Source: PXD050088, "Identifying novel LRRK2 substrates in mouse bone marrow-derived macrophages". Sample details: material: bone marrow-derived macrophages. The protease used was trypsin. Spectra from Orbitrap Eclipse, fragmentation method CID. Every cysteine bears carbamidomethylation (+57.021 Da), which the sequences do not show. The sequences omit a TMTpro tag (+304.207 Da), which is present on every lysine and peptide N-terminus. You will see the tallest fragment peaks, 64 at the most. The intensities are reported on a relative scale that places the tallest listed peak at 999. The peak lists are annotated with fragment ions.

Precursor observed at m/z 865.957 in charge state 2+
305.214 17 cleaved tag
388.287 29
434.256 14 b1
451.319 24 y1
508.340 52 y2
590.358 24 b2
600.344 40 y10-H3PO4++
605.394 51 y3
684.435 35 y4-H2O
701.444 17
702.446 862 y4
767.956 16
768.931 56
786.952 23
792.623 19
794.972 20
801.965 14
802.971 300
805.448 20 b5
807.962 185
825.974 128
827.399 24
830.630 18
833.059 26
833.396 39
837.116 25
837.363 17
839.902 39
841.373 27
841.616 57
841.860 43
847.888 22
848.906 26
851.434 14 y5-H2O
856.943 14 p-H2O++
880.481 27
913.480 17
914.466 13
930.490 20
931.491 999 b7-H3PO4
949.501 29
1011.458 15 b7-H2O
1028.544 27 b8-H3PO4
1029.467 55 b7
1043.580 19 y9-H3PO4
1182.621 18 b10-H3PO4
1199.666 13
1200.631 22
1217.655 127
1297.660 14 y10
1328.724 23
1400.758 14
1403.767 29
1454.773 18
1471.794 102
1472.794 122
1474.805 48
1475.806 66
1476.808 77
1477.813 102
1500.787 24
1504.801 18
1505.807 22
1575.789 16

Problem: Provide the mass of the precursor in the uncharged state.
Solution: 1729.899 Da. Working: subtract the proton mass 1.00728 from the m/z, then multiply by 2.

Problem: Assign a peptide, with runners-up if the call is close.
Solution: ERSGAGS[Phospho]PPGK
ID confidence: very high, 99%

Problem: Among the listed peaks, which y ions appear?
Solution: y1, y2, y3, y4 and y10.